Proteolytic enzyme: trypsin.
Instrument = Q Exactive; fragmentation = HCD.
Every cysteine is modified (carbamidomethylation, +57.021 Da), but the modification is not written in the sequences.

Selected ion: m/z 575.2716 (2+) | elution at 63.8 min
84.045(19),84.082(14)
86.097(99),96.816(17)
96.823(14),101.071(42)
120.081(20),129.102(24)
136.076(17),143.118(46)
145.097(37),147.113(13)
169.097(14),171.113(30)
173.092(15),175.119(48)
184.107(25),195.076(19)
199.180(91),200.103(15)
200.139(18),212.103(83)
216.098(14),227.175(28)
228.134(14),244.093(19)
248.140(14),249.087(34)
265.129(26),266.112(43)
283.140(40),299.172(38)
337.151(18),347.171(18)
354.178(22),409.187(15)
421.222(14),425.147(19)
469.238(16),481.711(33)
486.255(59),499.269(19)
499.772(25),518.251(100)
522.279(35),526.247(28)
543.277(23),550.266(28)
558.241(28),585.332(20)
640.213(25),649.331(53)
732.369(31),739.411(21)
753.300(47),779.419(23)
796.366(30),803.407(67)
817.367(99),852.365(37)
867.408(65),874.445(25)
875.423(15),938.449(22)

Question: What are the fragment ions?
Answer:
- y1, 175.119
- y3, 421.222
- y4, 550.266
- y5, 649.331
- y6, 796.366
- y7, 867.408
- y8, 938.449
- y9++, 518.251
- b2, 212.103
- b3, 283.140
- b4, 354.178
- y5-CH4SO, 585.332
- y6-CH4SO, 732.369
- y7-CH4SO, 803.407
- y8-CH4SO, 874.445
- y9-CH4SO++, 486.255
- b2-NH3, 195.076
- b3-H2O, 265.129
- b3-NH3, 266.112
- b4-NH3, 337.151
- a2, 184.107
- precursor-CH4SO++, 543.277
- E-H2O immonium, 84.045

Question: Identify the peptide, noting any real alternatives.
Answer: NPAAM(+15.99)VEVM(+15.99)R
Confidence: 0.99